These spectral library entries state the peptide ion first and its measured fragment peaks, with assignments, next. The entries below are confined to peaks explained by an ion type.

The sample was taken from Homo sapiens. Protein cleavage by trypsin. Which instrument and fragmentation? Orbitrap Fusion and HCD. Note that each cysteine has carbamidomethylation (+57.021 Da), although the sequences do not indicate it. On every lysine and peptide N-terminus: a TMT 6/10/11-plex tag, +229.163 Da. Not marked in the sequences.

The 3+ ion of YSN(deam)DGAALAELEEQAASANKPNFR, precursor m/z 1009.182
175.119	16	y1+
201.087	9	int(AE)
230.170	49	tag ion
322.187	12	y2+
365.238	10	a1+
393.233	24	b1+
480.265	18	b2+
533.283	47	y4+
595.293	100	b3+
617.346	11	y9++
710.319	38	b4+
716.896	21	y11++
767.339	12	b5+
781.418	18	y12++
838.378	35	b6+
890.541	12	y5+
902.482	24	y14++
909.416	86	b7+
994.501	10	a8+
1002.520	11	y16++
1003.178	25	precursor-H2O+++
1003.509	67	precursor-NH3+++
1004.491	28	b8-H2O+
1022.502	44	b8+
1075.621	20	y7+
1093.536	29	b9+
1158.610	37	y20++
1162.653	49	y8+
1207.617	9	y21-NH3++
1216.123	46	y21++
1222.578	58	b10+
1233.691	49	y9+
1247.131	16	b20++
1273.633	11	y22++
1287.705	10	y10-NH3+
1304.728	42	y10+
1317.153	16	y23++
1335.659	17	b11+
1415.758	9	y11-NH3+
1426.198	13	b23++
1432.787	21	y11+
1464.707	16	b12+
1561.830	23	y12+
1593.748	10	b13+
1690.867	16	y13+
Match probability: 0.99